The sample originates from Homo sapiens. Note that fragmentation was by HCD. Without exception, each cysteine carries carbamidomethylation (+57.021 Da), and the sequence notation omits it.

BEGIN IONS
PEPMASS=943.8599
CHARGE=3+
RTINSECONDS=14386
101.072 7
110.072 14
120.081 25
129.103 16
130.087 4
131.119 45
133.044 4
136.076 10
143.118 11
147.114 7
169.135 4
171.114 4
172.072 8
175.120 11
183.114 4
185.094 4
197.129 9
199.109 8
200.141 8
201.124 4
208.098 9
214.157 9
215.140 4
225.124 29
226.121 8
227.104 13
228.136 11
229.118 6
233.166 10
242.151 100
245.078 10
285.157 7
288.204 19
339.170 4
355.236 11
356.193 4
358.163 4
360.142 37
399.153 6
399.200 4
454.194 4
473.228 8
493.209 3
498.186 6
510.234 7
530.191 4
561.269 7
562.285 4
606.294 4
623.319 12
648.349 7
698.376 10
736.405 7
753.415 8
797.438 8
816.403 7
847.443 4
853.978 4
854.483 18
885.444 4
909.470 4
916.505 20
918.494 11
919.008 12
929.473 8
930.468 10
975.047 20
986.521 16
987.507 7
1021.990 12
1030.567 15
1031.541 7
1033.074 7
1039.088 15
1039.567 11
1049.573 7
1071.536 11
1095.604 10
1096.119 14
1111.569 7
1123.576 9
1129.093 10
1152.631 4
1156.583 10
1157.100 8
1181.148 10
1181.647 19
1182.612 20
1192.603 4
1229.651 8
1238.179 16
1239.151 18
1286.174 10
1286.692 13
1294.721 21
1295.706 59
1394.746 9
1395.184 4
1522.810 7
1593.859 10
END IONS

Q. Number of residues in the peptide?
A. The peptide is 25 residues long.

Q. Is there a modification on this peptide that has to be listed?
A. Nope.

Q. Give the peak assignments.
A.
101.07 → imm(Q)
172.07 → NG internal
199.11 → PE-CO internal
200.14 → LN-CO internal
214.16 → a2+
225.12 → b2-NH3+
227.10 → PE internal
228.14 → LN internal
242.15 → b2+
245.08 → y2-H2O+
285.16 → LNG internal
355.24 → b3+
356.19 → QLN internal
360.14 → y3+
399.20 → LNGN internal
473.23 → y4+
623.32 → b6-NH3+
648.35 → y11++
698.38 → y6+
736.41 → b7-NH3+
753.42 → b7+
797.44 → y14++
853.98 → y15++
854.48 → y7+
918.49 → y16++
975.05 → y17++
1030.57 → y18-NH3++
1039.09 → y18++
1095.60 → y19++
1111.57 → y9+
1152.63 → y20++
1181.15 → y21++
1181.65 → y21++ isotope
1182.61 → y10+
1229.65 → y22-NH3++
1238.18 → y22++
1286.17 → y23-NH3++
1294.72 → y23++
1295.71 → y11+
1394.75 → y12+
1522.81 → y13+
1593.86 → y14+

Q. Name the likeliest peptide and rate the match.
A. {"LQLNGNLQLELAQVLAQERPKLPED": 0.99}

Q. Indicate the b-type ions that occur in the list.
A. b2, b3 and b7.

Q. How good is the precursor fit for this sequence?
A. Since the calculated m/z is 943.8538, the error works out to +6.5 ppm.

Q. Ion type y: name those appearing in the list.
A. y3, y4, y6, y7, y9, y10, y11, y12, y13, y14, y15, y16, y17, y18, y19, y20, y21, y22 and y23.

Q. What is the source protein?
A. Fatty acid synthase (FASN, P49327), residues 1188 to 1212.